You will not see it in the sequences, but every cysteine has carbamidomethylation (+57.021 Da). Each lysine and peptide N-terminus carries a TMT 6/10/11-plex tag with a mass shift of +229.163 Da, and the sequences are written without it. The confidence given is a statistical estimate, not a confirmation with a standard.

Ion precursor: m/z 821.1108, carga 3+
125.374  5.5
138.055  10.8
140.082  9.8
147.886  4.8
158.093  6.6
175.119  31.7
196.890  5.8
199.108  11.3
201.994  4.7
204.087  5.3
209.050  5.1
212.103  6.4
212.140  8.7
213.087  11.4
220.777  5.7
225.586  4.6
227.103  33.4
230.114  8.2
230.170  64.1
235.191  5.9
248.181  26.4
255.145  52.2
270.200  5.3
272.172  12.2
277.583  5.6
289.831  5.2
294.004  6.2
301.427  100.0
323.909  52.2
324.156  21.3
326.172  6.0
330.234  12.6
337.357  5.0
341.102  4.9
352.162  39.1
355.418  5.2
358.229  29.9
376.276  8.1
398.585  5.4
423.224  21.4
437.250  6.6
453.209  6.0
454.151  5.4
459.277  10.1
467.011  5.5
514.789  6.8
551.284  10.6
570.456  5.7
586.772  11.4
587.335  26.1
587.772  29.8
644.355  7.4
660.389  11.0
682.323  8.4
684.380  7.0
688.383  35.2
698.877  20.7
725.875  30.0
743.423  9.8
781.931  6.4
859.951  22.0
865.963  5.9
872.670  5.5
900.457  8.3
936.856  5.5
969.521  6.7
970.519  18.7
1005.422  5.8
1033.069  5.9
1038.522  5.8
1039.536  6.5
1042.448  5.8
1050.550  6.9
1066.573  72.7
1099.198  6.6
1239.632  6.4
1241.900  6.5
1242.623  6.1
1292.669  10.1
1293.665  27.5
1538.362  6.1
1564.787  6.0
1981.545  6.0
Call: QTQTPDRLPEPPEVQMLPR, 0.99
Calculated monoisotopic mass: 2460.2998 Da | Error: +4.4 ppm | Share of listed intensity explained: 42% | From protein: CDKN1A interacting zinc finger protein 1 (Ciz1, Q8VEH2) | Position in protein: 290-308
Annotation:
y1-NH3 158.093
y1 175.119
cleaved tag 230.170
y2-NH3 255.145
y2 272.172
PEP internal 324.156
PEV internal 326.172
a1 330.234
b1 358.229
PPEV internal 423.224
b2 459.277
PPEVQ internal 551.284
b3 587.335
y5 644.355
a4 660.389
PPEVQM internal 682.323
b4 688.383
y6 743.423
b13++ 859.951
b6 900.457
y8 969.521
b7-NH3 1039.536
y9 1066.573
y11 1292.669

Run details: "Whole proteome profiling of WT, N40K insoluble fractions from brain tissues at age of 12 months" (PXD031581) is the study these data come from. Taxonomy: Mus musculus. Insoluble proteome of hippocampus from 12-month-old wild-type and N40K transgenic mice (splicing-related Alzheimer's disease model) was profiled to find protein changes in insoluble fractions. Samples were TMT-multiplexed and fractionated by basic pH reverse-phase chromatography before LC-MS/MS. Conditions of this sample: run type: fraction series; material: hippocampus; time: 12 months of age; extract: RIPA-insoluble fraction (8 M urea, 2% SDS); tmt mix: wild type and N40K transgenic; fraction: 34. Proteins were cut into peptides with trypsin. Instrument used: Q Exactive HF. Fragmentation used: HCD.